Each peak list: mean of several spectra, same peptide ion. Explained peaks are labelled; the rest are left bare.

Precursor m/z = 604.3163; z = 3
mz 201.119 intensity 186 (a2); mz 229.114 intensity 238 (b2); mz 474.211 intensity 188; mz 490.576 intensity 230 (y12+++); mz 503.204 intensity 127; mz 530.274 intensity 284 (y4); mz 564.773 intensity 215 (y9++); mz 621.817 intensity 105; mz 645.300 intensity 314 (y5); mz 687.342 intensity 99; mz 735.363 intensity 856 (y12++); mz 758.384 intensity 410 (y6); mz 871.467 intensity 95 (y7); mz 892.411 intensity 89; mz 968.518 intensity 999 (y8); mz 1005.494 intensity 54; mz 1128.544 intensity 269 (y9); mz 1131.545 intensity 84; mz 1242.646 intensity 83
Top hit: DLLPMLC(+57.02)PILDFHAR
Confidence in the match: firm
Runners-up: n/a
Elemental formula: C82H131N21O21S2
Backbone bonds with an ion: 8 of 14

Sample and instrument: The sample was taken from Zea mays. Frag. method: CID.